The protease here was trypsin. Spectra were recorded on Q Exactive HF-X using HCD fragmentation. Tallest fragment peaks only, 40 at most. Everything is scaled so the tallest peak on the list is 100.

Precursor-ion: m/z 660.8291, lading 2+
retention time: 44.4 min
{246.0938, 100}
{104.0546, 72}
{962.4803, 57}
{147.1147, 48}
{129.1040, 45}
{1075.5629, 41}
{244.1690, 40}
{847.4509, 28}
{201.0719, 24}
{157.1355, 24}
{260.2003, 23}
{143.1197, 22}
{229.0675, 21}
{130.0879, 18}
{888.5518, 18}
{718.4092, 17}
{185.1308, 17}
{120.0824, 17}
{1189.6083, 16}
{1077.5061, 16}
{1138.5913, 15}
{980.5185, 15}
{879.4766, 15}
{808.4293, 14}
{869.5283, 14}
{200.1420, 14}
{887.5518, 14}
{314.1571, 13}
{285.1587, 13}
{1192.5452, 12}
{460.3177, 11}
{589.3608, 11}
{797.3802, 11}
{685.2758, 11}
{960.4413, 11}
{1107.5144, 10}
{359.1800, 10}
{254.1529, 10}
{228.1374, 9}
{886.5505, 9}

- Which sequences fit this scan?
  MNLDEEETVIK
Confidence in the match: 99%

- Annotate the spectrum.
  104.0546 imm. M
129.1040 y1-H2O+
130.0879 y1-NH3+
147.1147 y1+
200.1420 internal NL-CO
228.1374 internal NL
229.0675 b2-NH3+
246.0938 b2+
260.2003 y2+
359.1800 b3+
460.3177 y4+
589.3608 y5+
718.4092 y6+
847.4509 y7+
962.4803 y8+
1075.5629 y9+
1189.6083 y10+

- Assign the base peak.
  m/z 246.0938 is b2+: the first 2 residues (MN), charge 1+.

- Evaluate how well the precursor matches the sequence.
  Calculation gives m/z 660.8212, hence an error of +11.9 ppm.

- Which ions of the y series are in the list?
  y1, y2, y4, y5, y6, y7, y8, y9 and y10.

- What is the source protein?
  Protein translocase subunit SecA (secA, A0AB35G0V7, Leuconostoc gelidum), residues 577 to 587 (not unique: other genes encoding it, 1).